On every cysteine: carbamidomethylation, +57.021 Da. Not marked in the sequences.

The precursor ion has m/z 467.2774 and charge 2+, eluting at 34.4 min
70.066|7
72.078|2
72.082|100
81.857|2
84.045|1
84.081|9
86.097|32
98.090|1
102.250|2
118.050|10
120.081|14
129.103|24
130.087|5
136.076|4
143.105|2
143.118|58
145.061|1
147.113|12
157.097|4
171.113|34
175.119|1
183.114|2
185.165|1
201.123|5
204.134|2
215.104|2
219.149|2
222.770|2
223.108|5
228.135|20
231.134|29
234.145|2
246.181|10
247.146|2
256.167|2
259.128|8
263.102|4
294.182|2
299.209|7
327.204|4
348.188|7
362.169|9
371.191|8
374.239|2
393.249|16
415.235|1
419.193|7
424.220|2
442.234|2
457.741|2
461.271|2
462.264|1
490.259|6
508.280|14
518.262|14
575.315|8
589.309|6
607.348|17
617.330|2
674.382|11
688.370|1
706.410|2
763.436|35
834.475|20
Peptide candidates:
#1 VAGVVDFVK, probable
Mods: none | Theoretical neutral mass: 932.5331 Da | Share of listed intensity explained: 69% | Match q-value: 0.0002 | Neutral mass: 932.540 Da | Order not fixed by the main ion series: none
Ion assignments: 147.113 is y1, 246.181 is y2, 393.249 is y3, 508.280 is y4, 607.348 is y5, 706.410 is y6, 763.436 is y7, 834.475 is y8, 171.113 is b2, 228.135 is b3, 327.204 is b4, 688.370 is b7, 129.103 is y1-H2O, 130.087 is y1-NH3, 143.118 is a2, 299.209 is a4, 157.097 is int(GV), 215.104 is int(VD), 219.149 is int(FV-CO), 247.146 is int(FV), 256.167 is int(GVV), 263.102 is int(DF), 362.169 is int(VDF), 371.191 is int(GVVD), 72.082 is imm V, 84.081 is imm K-NH3, 120.081 is imm F

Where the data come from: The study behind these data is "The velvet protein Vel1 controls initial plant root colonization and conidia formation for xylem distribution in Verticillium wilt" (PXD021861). The sample was obtained from Verticillium dahliae JR2. The sample: strain: JR2; material: vegetative mycelium; medium: potato dextrose medium; time: 72 h growth; extract: GFP-Trap affinity pull-down eluate. Protein cleavage by trypsin. Measured on Q Exactive HF (HCD).